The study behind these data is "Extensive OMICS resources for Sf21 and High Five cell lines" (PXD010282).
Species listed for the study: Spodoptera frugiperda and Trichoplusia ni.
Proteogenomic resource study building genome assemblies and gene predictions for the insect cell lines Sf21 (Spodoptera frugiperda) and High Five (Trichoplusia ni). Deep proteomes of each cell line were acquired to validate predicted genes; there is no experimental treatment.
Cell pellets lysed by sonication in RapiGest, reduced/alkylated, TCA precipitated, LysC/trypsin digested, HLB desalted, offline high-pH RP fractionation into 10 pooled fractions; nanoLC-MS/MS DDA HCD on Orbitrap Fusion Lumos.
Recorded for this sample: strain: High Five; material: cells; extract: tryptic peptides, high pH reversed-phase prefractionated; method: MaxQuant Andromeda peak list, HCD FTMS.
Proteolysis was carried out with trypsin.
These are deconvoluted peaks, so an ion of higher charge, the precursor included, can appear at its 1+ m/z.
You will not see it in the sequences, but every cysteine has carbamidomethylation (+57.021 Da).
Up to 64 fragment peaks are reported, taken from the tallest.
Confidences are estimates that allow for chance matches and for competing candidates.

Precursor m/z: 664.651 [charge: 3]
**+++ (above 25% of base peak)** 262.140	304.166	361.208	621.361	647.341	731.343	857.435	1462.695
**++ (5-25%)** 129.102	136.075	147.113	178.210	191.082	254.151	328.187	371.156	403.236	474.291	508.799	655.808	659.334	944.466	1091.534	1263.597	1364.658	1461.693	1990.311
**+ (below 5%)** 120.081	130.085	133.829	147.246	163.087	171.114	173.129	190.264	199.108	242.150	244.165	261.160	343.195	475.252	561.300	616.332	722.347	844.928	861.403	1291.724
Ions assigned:
* 147.113 = y1
* 616.332 = y5
* 857.435 = y8
* 944.466 = y9
* 1091.534 = y10
* 1263.597 = y12
* 1364.658 = y13
* 1461.693 = y14
* 731.343 = y14(2+)
* 343.195 = b4
* 129.102 = y1-18
* 130.085 = y1-17
* 722.347 = y14-18(2+)
* 254.151 = b3-18
* 244.165 = a3
* 242.150 = int IAG
* 371.156 = int PTGD
* 120.081 = immonium F
Peptide call: ASIAGMPTGDFSPGSPDEKK (prob. 0.90)
Share of listed intensity explained: 30%
Bonds covered: 9 of 19